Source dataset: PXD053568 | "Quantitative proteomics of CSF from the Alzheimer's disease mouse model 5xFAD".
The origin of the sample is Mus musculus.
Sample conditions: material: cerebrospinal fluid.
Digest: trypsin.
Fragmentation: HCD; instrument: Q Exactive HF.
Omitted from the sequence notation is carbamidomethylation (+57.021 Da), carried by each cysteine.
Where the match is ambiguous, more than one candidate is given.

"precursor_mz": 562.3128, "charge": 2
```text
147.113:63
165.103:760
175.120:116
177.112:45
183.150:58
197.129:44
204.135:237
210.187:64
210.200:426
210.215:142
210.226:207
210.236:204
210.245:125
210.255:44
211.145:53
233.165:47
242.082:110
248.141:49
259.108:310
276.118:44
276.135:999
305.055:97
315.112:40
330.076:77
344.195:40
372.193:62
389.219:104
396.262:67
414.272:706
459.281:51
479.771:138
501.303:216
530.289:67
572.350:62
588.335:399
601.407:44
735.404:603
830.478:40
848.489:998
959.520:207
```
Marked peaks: 147.113: y1 +K | 204.135: y2 +G | 414.272: y4 +PL | 501.303: y5 +S | 588.335: y6 +S | 735.404: y7 +F | 848.489: y8 +L | 276.135: b2 +FQ | 389.219: b3 +L | 396.262: y4-H2O | 830.478: y8-H2O | 959.520: y9-NH3 | 479.771: y9-H2O++ | 259.108: b2-NH3 | 372.193: b3-NH3 | 248.141: a2 | 183.150: PL-CO internal | 211.145: PL internal
ID: FQLFSSPLGK
Assignment confidence: firm
Runners-up: nothing close
Modifications: none; Elemental formula: C54H82N12O14; Calculated monoisotopic mass: 1122.6073 Da; Error: +3.3 ppm; Share of listed intensity explained: 65%; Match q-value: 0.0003; From protein: Serotransferrin (Tf, Q921I1); Residues: 301-310; Protein's organism: Mus musculus; Precursor neutral mass: 1122.611 Da; Termini: one end was not made by the enzyme; Order not fixed by the main ion series: F1-Q2, P7-L8